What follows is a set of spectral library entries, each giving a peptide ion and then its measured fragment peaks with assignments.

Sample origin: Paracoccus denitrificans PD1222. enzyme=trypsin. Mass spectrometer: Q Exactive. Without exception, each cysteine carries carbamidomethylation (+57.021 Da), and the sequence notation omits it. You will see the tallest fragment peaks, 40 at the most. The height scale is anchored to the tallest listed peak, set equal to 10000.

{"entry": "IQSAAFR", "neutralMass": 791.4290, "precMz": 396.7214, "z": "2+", "peakList": [[66.58, 216], [69.07, 345], [70.07, 211], [72.08, 2140], [84.05, 453, "Imm-Q-NH3"], [84.08, 955], [86.10, 10000, "Imm-L/I"], [101.07, 411, "Imm-Q"], [102.06, 379], [104.05, 229], [110.07, 312], [120.08, 509, "Imm-F"], [129.10, 1028], [130.09, 615], [131.12, 1238], [147.11, 892], [155.12, 268], [175.12, 693, "y1"], [185.16, 397], [203.12, 230], [208.10, 202], [225.12, 409, "b2-NH3"], [230.13, 304], [231.11, 879], [242.15, 510, "b2"], [258.12, 407], [258.15, 500], [276.16, 597], [305.16, 228, "y2-NH3"], [331.17, 420, "y6-H2O++"], [387.19, 764], [388.20, 804], [393.23, 205, "y3"], [405.20, 327], [464.26, 296, "y4"], [500.25, 266], [518.28, 469], [551.29, 2379, "y5"], [662.33, 425, "y6-NH3"], [679.35, 535, "y6"]]}
Probability correct: 99%

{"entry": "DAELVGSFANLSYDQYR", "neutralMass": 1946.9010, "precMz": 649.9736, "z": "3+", "peakList": [[136.08, 2993, "Imm-Y"], [159.08, 4812, "a2"], [175.12, 2940, "y1"], [185.17, 800], [186.09, 936, "internal-AN"], [187.07, 6046, "b2"], [207.11, 917], [215.14, 1007, "internal-EL-CO"], [223.11, 907], [230.11, 1994], [243.13, 1144, "internal-EL"], [262.15, 3303], [274.12, 1449], [292.13, 895, "internal-QY"], [316.11, 7993, "b3"], [345.21, 773], [362.18, 1022], [429.20, 3083, "b4"], [466.24, 3056, "y3"], [528.27, 1010, "b5"], [574.30, 1729], [581.27, 3058, "y4"], [611.31, 904], [630.31, 1176], [635.99, 1861], [644.99, 815], [723.88, 1204], [744.33, 4497, "y5"], [768.39, 960], [780.42, 938], [796.91, 2698], [830.93, 1221], [831.36, 10000, "y6"], [844.92, 1781], [851.93, 1229], [852.43, 1966], [860.94, 4882], [944.45, 1657, "y7"], [1058.49, 2344, "y8"], [1129.52, 1577, "y9"]]}
Probability correct: 99%

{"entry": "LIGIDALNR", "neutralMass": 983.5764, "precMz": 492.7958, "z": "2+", "peakList": [[70.07, 2452], [72.08, 1030], [84.05, 321], [84.08, 618], [86.10, 10000, "Imm-L/I"], [101.07, 268], [102.06, 268], [104.05, 261], [110.07, 302], [120.08, 636], [129.10, 778], [136.08, 619], [143.12, 958, "internal-IG-CO"], [147.11, 365], [169.13, 1810], [171.11, 307, "internal-IG"], [175.12, 1128, "y1"], [179.08, 333], [183.11, 888], [186.09, 524], [197.13, 948], [199.18, 4841, "a2"], [200.14, 341], [201.12, 1788, "internal-ID-CO"], [226.12, 247], [227.18, 975, "b2"], [229.12, 450, "internal-ID"], [284.20, 666, "b3"], [471.30, 659], [473.28, 1042, "y4"], [556.29, 284], [588.31, 1058, "y5"], [657.41, 385], [685.43, 291], [725.47, 810], [756.37, 800], [758.42, 4229, "y7"], [789.47, 510], [824.53, 288], [871.50, 286, "y8"]]}
Probability correct: 99%

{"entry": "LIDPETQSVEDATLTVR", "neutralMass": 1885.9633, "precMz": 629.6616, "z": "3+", "peakList": [[157.13, 1190], [175.12, 3281, "y1"], [185.13, 931], [199.18, 4761, "a2"], [201.12, 1071], [219.15, 970], [223.16, 1649], [227.10, 1335], [227.18, 2052, "b2"], [233.17, 1423], [246.16, 10000], [247.16, 1115], [251.15, 1785], [260.11, 1652], [278.12, 2810], [292.13, 1353], [293.13, 1746], [296.14, 7104], [342.20, 1464, "b3"], [375.24, 2825, "y3"], [379.22, 1161], [409.22, 2098], [456.21, 1148, "internal-PETQ"], [471.29, 952, "y4-NH3"], [488.32, 2927, "y4"], [549.81, 1300], [550.31, 2666], [589.37, 3987, "y5"], [660.41, 2810, "y6"], [701.40, 2117], [775.43, 4048, "y7"], [848.46, 6372], [866.43, 1357, "b8-H2O"], [884.44, 1112, "b8"], [886.48, 1213], [904.47, 5737, "y8"], [961.55, 3701], [962.55, 3933], [998.47, 1881], [1090.57, 1175, "y10"]]}
Probability correct: 99%